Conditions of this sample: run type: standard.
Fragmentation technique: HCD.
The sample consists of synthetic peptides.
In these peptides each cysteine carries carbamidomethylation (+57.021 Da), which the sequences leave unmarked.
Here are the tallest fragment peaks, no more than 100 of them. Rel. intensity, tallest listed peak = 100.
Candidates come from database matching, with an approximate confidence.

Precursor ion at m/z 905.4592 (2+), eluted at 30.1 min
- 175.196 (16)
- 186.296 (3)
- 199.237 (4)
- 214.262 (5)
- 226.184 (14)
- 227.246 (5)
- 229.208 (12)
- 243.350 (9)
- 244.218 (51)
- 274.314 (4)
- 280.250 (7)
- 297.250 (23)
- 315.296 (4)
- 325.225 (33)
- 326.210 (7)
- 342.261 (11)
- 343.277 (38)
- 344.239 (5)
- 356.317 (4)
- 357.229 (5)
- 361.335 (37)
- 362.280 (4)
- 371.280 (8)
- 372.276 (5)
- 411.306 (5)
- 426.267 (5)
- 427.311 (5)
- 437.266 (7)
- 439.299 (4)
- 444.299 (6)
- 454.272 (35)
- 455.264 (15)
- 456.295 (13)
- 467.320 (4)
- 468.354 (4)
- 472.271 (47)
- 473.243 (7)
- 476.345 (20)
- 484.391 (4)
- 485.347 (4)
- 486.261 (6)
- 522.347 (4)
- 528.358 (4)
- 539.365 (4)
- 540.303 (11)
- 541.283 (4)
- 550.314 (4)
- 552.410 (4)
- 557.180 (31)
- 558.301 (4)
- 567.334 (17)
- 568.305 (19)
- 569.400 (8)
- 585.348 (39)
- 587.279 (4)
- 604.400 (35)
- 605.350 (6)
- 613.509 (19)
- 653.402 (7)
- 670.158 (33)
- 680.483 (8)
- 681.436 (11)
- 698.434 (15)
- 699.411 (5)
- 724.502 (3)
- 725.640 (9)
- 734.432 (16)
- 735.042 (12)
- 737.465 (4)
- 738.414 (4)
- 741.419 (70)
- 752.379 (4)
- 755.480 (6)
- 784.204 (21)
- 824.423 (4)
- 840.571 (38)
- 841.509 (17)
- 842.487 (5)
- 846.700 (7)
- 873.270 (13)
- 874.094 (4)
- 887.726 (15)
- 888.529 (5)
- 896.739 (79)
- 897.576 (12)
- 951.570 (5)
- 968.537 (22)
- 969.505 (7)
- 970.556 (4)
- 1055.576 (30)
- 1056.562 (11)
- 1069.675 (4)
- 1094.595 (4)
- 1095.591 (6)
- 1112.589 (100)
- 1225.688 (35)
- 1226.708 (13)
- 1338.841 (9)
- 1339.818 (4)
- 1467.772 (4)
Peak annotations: y13 (1467.772) | y5-NH3 (587.279) | b8-H2O (824.423)
Potential peptides:
1) ENVELLGSQVHQDSVR | uncertain, 60%
2) anything else | uncertain, 40%
Neutral mass: 1808.904 Da